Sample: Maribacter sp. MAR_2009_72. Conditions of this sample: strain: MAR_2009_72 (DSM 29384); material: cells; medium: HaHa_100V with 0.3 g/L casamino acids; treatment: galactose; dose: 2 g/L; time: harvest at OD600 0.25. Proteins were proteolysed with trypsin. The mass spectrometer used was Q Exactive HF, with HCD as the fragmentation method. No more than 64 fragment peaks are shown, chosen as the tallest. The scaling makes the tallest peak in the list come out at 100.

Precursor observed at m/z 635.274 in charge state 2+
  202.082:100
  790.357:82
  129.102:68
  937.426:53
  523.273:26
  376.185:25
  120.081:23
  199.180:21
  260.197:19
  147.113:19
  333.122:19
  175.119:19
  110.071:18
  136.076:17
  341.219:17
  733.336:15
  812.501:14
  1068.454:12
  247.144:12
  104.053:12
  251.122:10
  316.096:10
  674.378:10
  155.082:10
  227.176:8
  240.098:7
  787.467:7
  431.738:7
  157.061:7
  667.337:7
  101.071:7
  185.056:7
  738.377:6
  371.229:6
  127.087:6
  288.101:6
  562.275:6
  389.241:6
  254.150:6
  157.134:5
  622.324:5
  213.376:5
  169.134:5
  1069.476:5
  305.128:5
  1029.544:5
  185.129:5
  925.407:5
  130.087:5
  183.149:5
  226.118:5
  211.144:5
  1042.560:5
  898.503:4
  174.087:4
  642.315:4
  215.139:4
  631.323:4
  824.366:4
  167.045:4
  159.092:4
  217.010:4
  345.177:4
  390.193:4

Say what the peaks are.
175.119  y1 +R
562.275  y4 +SNW
733.336  y6 +GN
790.357  y7 +G
937.426  y8 +F
202.082  b2 +SN
333.122  b3 +M
185.056  b2-NH3
316.096  b3-NH3
174.087  a2
305.128  a3
104.053  imm. M
120.081  imm. F
159.092  imm. W

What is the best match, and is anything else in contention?
SNMFGGNSNWR (confidence 99%)

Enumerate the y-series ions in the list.
y1, y4, y6, y7 and y8.

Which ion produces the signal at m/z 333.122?
m/z 333.122 is b3: the first 3 residues (SNM), charge 1+.

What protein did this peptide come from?
Glycosyl hydrolase family 63 C-terminal domain-containing protein (SAMN05192545_2477, A0ABY0UP36, Maribacter dokdonensis), residues 744 to 754 (shared; other genes: 3).